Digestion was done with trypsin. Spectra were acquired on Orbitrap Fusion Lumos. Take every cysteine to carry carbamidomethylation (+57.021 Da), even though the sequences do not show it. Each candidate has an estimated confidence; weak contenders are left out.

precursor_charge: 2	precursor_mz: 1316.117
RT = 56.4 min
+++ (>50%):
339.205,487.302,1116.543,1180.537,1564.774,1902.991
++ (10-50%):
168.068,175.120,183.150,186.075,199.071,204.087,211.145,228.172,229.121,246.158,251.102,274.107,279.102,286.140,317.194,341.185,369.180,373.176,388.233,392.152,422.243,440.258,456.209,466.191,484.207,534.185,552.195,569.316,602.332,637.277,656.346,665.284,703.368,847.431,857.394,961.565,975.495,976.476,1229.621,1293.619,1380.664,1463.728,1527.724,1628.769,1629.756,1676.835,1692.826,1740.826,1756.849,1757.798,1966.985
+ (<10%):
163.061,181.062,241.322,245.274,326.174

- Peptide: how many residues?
  Number of residues: 25.

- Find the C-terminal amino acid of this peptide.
  Arginine, R.

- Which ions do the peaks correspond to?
  175.120 y1; 183.150 internal-PI-CO; 199.071 b2-H2O; 211.145 internal-PI; 229.121 internal-ID; 246.158 y2; 251.102 internal-DY-CO; 274.107 b3; 279.102 internal-DY; 286.140 internal-GID; 317.194 y3; 339.205 internal-PIQ; 369.180 b4-H2O; 373.176 internal-SGID; 388.233 y4; 484.207 b5-H2O; 487.302 y5; 602.332 y6; 665.284 b6; 703.368 y7; 847.431 y9; 976.476 y10; 1116.543 y12-CH4SO; 1180.537 y12; 1229.621 y13-CH4SO; 1293.619 y13; 1380.664 y14; 1463.728 y15-CH4SO; 1527.724 y15; 1564.774 y16-CH4SO; 1628.769 y16; 1692.826 y17-CH4SO; 1756.849 y17; 1966.985 y19

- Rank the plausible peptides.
  ESGIDYPIQTFSIGM(+15.99)EGSTDVAAAR
Chance of being right: 99%

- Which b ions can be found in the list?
  b3 and b6.

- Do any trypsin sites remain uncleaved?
  Count: 0.

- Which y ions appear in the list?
  y1, y2, y3, y4, y5, y6, y7, y9, y10, y12, y13, y14, y15, y16, y17 and y19.

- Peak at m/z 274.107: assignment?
  You are looking at b3 at m/z 274.107, which corresponds to the first 3 residues (ESG), charge 1+.